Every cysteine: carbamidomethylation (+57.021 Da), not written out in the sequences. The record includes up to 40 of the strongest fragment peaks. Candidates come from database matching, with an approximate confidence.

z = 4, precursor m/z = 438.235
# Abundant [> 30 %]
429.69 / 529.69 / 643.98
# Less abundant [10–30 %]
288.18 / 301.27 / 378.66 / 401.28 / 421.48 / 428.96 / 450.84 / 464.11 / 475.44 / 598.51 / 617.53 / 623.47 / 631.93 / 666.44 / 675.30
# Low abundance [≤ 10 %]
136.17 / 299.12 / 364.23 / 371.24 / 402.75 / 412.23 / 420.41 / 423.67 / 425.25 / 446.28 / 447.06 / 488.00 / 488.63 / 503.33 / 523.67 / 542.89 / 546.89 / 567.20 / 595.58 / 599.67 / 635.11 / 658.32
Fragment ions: 288.18 y2 +LR | 401.28 y3 +L | 546.89 y9++ | 595.58 y10++ +P | 643.98 y11++ +P | 475.44 y12+++ +H | 529.69 y13+++ +Y | 464.11 b3 +YYH | 658.32 b5 +PP | 503.33 b8++ +PHI | 567.20 b9++ +Q | 631.93 b10++ +E | 675.30 b11++ +S | 450.84 b11+++ | 666.44 b11-H2O++ | 299.12 a2 | 378.66 b6++ or b9+++ | 429.69 y7++ or y11+++
Top candidate: YYHPPPHIQESLLR
Confidence: 0.99
Next best: none
Chemical formula: C82H120N22O21; Theoretical neutral mass: 1748.8998 Da; Explained intensity: 68%; Cleavages seen: 10 of 13; From protein: Zinc finger CCCH domain-containing protein 28 (Os04g0438700, Q0JD07); Precursor neutral mass: 1748.911 Da

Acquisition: Species: Oryza sativa. Experimental condition: material: undifferentiated cultured cells; extract: tryptic digest; fraction: IEF fraction 5. Enzymatic digestion was performed using trypsin. What were the spectra measured on? LTQ Orbitrap. Expect fragment mass errors of up to 0.5 m/z.